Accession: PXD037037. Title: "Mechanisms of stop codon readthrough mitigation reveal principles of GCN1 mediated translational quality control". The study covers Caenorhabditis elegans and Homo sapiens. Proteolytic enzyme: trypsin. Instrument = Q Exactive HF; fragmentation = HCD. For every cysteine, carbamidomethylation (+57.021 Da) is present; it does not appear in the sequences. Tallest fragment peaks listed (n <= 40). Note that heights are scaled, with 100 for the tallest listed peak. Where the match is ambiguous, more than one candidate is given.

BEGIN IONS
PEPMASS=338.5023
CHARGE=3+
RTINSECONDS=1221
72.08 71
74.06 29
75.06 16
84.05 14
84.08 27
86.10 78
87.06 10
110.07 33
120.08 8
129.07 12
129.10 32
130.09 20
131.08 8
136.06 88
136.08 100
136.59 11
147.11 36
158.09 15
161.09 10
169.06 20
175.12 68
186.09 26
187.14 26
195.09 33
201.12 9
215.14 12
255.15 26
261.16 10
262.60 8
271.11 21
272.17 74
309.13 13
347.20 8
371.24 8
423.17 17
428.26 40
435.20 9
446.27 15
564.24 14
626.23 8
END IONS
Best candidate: GHNNYGVPR 99%
Mods: none
Chemical formula: C43H64N16O13
Calculated mass: 1012.4839 Da
Matched intensity: 49%
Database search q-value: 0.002
Measured neutral mass: 1012.485 Da
Fragment annotation: {"y1": 175.12, "y2": 272.17, "y2^2": 136.59, "y3": 371.24, "y4": 428.26, "b2": 195.09, "b3": 309.13, "b4": 423.17, "y1-NH3": 158.09, "y2-NH3": 255.15, "b6-NH3": 626.23, "immonium V": 72.08, "immonium N": 87.06, "immonium H": 110.07, "immonium Y": 136.08}